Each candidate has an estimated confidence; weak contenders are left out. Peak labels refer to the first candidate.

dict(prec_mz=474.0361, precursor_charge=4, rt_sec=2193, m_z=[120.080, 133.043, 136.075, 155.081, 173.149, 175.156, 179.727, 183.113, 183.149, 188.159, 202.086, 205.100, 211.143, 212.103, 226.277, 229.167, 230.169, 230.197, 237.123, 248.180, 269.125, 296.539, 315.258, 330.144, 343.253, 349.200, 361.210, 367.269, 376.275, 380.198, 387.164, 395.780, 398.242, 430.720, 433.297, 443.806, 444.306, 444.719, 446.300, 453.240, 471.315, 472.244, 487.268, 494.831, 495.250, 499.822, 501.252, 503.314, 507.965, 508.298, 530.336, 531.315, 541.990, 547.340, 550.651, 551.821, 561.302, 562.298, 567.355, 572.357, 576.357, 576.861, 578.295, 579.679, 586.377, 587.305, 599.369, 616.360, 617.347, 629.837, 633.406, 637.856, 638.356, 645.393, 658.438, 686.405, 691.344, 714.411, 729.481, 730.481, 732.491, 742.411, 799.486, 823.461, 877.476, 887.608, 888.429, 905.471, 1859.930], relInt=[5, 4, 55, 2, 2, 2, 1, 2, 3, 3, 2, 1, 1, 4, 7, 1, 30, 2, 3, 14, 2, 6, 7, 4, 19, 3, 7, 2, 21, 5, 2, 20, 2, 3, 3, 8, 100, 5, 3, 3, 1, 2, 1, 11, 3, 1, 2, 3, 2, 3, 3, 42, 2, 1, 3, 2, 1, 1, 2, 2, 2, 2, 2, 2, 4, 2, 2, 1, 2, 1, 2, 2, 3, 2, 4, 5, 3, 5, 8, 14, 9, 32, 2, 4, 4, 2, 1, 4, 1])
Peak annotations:
mz,ion
376.275,y1 +K(tmt)
367.269,y2(2+) +K(tmt)
395.780,y3(2+) +G
887.608,y4 +P
444.306,y4(2+)
296.539,y4(3+)
494.831,y5(2+) +T
576.357,y6(2+) +Y
343.253,b1 +(tmt)-I
531.315,b3 +MG
742.411,b5 +PN
905.471,b6 +Y
567.355,y6-18(2+)
315.258,a1
446.300,a2
714.411,a5
877.476,a6
155.081,internal GP
212.103,internal PN
269.125,internal GPN
136.075,Imm-Y
230.169,cleaved tag
Assignment: (tmt)-IMGPNYTPGK(tmt)K(tmt) [0.99]
Mods: a TMT 6/10/11-plex tag on the N-terminus, a TMT 6/10/11-plex tag on K10 and a TMT 6/10/11-plex tag on K11
Molecular formula: C78[13C]12H148N17[15N]3O21S
Theoretical neutral mass: 1892.1162 Da
Error: -0.5 ppm
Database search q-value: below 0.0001
Protein: Elongation factor 2 (EEF2, P13639)
Location: 429-439
Protein's organism: Homo sapiens

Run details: The sample was taken from Homo sapiens. Conditions of this sample: strain: SaOS-2; material: osteosarcoma cells; tmt mix: MST4 overexpression and empty vector control, three replicates each. The peptides result from digestion with trypsin. How were the spectra acquired? On Orbitrap Fusion, using HCD.